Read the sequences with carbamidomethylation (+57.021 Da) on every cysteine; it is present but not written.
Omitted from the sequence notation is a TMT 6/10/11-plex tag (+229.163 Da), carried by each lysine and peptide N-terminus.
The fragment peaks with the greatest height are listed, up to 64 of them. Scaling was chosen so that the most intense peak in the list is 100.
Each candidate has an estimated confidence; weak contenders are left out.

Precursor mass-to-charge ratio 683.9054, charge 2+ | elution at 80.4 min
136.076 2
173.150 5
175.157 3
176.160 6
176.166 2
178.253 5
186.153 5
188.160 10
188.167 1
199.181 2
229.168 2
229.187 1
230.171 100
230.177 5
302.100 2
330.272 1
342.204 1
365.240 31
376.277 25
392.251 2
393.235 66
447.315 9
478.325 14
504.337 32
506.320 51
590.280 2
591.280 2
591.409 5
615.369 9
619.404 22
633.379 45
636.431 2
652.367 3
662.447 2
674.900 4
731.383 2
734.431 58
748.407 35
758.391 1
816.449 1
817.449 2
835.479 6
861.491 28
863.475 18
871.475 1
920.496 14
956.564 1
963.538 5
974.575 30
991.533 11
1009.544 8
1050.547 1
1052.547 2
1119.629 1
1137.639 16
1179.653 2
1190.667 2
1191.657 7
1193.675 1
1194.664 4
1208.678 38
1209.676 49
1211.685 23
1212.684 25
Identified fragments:
y1 376.277
y2 447.315
y3 504.337
y4 633.379
y5 748.407
y6 861.491
y7 974.575
b1 393.235
b2 506.320
b3 619.404
b4 734.431
b5 863.475
b6 920.496
b7 991.533
y4-H2O 615.369
y5-NH3 731.383
y7-H2O 956.564
a1 365.240
a2 478.325
a3 591.409
a5 835.479
a7 963.538
p-H2O(2+) 674.900
internal-DEG 302.100
internal-LID 342.204
imm. Y 136.076
intact tag 230.171
Putative peptide: YLIDEGAK - secure
Mods: only the fixed ones | Cleavages seen: 7 of 7 | Protein match: Phosphoglycerate kinase (pgk, B8FXW2) | Position in protein: 48-55 | Taxon: Desulfitobacterium hafniense | Stretches of unproven order: none

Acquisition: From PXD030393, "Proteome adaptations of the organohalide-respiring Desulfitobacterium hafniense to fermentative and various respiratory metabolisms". The material is from Desulfitobacterium hafniense DCB-2. The sample: strain: DCB-2; material: cells; extract: OFF-Gel peptide fraction; fraction: 02. Proteolysis: trypsin. Recorded with HCD fragmentation (instrument: Orbitrap Fusion Lumos).